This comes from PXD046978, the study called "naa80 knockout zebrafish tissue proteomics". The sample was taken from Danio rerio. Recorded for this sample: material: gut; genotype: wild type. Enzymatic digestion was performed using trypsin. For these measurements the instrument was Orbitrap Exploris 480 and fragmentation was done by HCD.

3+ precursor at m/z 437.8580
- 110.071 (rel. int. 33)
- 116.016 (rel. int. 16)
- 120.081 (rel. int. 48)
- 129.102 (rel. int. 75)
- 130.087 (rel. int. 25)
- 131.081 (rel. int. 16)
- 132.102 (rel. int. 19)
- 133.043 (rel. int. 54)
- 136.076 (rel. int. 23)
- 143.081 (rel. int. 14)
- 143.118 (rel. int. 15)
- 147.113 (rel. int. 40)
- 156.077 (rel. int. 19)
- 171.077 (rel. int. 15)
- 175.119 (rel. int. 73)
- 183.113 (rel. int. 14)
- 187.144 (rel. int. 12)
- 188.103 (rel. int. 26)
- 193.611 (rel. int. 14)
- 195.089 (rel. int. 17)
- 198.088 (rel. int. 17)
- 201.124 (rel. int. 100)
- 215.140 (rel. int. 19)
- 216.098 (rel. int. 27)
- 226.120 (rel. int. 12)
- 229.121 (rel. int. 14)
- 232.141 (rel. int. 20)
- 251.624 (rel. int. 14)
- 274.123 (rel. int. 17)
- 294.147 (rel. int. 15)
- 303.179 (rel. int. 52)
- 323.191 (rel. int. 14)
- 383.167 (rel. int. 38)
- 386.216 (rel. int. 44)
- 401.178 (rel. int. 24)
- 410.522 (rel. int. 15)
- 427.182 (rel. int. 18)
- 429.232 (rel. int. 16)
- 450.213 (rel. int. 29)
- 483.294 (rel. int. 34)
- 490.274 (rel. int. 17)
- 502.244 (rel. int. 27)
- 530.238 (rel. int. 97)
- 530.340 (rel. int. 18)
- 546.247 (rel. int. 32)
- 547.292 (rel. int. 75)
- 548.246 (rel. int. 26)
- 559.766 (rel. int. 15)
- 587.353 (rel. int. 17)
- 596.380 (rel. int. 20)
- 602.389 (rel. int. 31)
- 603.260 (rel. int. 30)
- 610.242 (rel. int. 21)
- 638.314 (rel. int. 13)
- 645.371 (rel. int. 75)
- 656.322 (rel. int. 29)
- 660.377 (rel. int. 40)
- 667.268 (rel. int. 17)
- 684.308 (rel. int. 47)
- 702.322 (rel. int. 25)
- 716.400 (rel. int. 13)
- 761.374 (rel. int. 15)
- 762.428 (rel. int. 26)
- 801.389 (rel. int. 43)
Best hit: EDRFPGC[Carbamidomethyl]M[Oxidation]AGR, probability 99%
Theoretical neutral mass: 1310.5496 Da
Error: +2.0 ppm
Cleavages seen: 8 of 10
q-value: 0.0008
Protein match: phosphoenolpyruvate carboxykinase (GTP) (pck2, Q6P3H6)
Observed mass: 1310.552 Da
Residues the ladder does not order: E1-R3
Peak assignments:
y1 +R	175.119
y2 +G	232.141
y3 +A	303.179
y4 +M[Oxidation]	450.213
y5 +C[Carbamidomethyl]	610.242
y6 +G	667.268
b3 +EDR	401.178
b4 +F	548.246
b6 +PG	702.322
y4-CH4SO	386.216
y5-CH4SO	546.247
b3-H2O	383.167
b4-H2O	530.238
b6-H2O	684.308
immonium F	120.081
immonium C(cam)	133.043